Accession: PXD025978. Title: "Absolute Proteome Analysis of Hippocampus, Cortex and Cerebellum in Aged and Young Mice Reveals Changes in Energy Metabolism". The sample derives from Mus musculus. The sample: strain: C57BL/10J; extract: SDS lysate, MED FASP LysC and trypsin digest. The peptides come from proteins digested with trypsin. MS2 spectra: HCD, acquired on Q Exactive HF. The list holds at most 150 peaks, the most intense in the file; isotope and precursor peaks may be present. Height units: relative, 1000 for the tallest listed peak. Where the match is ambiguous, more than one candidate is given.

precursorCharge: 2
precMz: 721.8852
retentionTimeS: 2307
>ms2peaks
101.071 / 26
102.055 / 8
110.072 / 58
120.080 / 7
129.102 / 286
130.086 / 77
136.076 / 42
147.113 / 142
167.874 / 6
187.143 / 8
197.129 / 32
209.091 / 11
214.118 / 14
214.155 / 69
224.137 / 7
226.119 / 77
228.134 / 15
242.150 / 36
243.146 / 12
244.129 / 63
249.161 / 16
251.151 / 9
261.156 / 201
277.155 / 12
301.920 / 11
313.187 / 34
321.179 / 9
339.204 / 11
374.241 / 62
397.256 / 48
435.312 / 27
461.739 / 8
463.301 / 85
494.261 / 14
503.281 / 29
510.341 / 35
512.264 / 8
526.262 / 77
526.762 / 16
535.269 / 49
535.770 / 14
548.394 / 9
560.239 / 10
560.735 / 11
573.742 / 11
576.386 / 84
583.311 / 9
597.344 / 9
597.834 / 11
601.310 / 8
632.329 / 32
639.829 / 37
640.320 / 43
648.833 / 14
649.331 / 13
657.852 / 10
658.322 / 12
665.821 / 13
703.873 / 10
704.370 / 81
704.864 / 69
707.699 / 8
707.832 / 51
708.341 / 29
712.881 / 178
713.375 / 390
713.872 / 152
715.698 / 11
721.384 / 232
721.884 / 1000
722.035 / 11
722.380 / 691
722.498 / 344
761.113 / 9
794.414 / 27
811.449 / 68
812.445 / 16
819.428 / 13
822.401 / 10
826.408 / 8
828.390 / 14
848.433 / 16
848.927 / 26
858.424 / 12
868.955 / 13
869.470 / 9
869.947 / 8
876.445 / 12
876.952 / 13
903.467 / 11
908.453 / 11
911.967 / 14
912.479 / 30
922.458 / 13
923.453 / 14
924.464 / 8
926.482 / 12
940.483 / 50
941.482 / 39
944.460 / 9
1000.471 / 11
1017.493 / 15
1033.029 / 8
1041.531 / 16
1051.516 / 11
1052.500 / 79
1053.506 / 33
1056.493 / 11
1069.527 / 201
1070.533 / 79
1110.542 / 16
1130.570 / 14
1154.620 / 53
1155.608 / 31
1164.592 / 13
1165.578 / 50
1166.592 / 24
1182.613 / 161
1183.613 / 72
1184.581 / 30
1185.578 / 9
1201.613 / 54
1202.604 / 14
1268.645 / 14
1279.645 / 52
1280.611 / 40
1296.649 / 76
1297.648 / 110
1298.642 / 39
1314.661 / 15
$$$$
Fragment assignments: 101.071 [a1]; 102.055 [imm(E)]; 129.102 [y1-H2O]; 130.086 [y1-NH3]; 147.113 [y1]; 214.155 [a2]; 224.137 [b2-H2O]; 228.134 [int LN]; 242.150 [b2]; 243.146 [y2-H2O]; 244.129 [y2-NH3]; 261.156 [y2]; 313.187 [b3]; 374.241 [y3]; 461.739 [b8-H2O++]; 503.281 [y4]; 526.262 [b9-H2O++]; 526.762 [b9-H2O++ iso1]; 535.269 [b9++]; 535.770 [b9++ iso1]; 601.310 [y10++]; 632.329 [y5]; 639.829 [b11-H2O++]; 640.320 [b11-NH3++]; 648.833 [b11++]; 649.331 [b11++ iso1]; 657.852 [y11++]; 712.881 [precursor-H2O++]; 713.375 [precursor-NH3++]; 713.872 [precursor-NH3++ iso1]; 721.884 [precursor++]; 722.380 [precursor++ iso1]; 794.414 [b7-NH3]; 811.449 [b7]; 812.445 [b7 iso1]; 922.458 [b8-H2O]; 923.453 [b8-NH3]; 924.464 [b8-NH3 iso1]; 940.483 [b8]; 941.482 [b8 iso1]; 1000.471 [y8-NH3]; 1017.493 [y8]; 1041.531 [a9]; 1051.516 [b9-H2O]; 1052.500 [b9-NH3]; 1053.506 [b9-NH3 iso1]; 1069.527 [b9]; 1070.533 [b9 iso1]; 1130.570 [y9]; 1154.620 [a10]; 1164.592 [b10-H2O]; 1165.578 [b10-NH3]; 1182.613 [b10]; 1183.613 [b10 iso1]; 1184.581 [y10-NH3]; 1185.578 [y10-NH3 iso1]; 1201.613 [y10]; 1279.645 [b11-NH3]; 1296.649 [b11]; 1297.648 [b11 iso1]; 1298.642 [b11 iso2]
Candidate: QLAIRNDEELNK 99%
PTMs: none; Share of listed intensity explained: 72%; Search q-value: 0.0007; Measured neutral mass: 1441.756 Da; Peptide ends: one end was not made by the enzyme; Stretches of unproven order: R5-D7